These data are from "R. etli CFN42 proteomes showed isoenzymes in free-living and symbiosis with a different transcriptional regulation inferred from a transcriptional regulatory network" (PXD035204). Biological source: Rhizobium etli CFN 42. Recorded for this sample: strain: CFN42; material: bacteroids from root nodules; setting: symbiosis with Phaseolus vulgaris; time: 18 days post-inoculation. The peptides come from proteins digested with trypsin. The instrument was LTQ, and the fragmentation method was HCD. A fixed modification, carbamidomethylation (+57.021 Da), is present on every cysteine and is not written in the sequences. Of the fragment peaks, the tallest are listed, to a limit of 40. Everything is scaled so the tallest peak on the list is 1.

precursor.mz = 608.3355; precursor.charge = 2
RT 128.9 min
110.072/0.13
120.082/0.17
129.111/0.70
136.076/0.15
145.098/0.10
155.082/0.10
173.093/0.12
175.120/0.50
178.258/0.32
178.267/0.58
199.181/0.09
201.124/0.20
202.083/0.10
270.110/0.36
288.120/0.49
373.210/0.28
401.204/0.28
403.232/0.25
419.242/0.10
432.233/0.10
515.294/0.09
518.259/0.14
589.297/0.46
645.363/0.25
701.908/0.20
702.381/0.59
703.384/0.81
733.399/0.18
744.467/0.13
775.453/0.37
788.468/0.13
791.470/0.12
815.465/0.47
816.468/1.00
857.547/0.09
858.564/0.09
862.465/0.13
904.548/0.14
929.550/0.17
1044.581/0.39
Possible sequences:
1) ATDILIADLDR (50%)
2) ATDILIADIDR (50%)
The I/L forms fit the peaks equally well.
Precursor neutral mass: 1214.656 Da
Interpreted peaks (first sequence):
110.072/0.13 [?]
120.082/0.17 [?]
129.111/0.70 [?]
136.076/0.15 [?]
145.098/0.10 [a2]
155.082/0.10 [b2-H2O]
173.093/0.12 [b2]
175.120/0.50 [y1]
178.258/0.32 [?]
178.267/0.58 [?]
199.181/0.09 [?]
201.124/0.20 [?]
202.083/0.10 [?]
270.110/0.36 [b3-H2O]
288.120/0.49 [b3]
373.210/0.28 [a4]
401.204/0.28 [b4]
403.232/0.25 [y3]
419.242/0.10 [?]
432.233/0.10 [?]
515.294/0.09 [?]
518.259/0.14 [y4]
589.297/0.46 [y5]
645.363/0.25 [?]
701.908/0.20 [?]
702.381/0.59 [y6]
703.384/0.81 [?]
733.399/0.18 [?]
744.467/0.13 [?]
775.453/0.37 [?]
788.468/0.13 [?]
791.470/0.12 [?]
815.465/0.47 [y7]
816.468/1.00 [?]
857.547/0.09 [?]
858.564/0.09 [?]
862.465/0.13 [?]
904.548/0.14 [?]
929.550/0.17 [?]
1044.581/0.39 [?]